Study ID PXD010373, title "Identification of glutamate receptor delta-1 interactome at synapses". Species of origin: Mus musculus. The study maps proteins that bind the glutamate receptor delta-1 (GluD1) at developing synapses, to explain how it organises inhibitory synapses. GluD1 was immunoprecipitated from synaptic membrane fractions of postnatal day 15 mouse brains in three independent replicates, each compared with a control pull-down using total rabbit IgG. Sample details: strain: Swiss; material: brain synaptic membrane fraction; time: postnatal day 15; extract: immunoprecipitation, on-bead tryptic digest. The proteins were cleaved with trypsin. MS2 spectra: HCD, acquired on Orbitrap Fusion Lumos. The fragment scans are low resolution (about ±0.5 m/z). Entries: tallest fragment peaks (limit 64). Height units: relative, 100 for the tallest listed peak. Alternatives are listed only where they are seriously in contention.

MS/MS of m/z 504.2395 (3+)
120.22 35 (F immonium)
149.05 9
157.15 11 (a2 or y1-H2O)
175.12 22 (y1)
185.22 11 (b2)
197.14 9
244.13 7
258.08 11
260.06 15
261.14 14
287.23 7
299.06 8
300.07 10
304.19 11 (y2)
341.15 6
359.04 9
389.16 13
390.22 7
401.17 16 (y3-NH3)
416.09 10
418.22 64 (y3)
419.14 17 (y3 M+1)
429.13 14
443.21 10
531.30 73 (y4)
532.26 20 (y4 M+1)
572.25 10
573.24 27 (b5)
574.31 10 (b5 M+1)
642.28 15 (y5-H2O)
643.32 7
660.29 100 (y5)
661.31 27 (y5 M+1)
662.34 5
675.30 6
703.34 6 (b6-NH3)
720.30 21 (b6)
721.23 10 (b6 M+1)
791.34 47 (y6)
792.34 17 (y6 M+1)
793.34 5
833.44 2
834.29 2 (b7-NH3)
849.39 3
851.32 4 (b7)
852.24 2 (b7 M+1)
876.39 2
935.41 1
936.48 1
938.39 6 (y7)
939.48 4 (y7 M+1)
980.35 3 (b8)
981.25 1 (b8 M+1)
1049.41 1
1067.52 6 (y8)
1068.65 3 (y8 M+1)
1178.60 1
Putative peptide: LAMQEFMEINER
ID confidence: 99%
Theoretical neutral mass: 1509.6956 Da | Precursor error: +0.7 ppm | Matched intensity: 74% | Bonds covered: 9 of 11 | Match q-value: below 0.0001 | Species: Mus musculus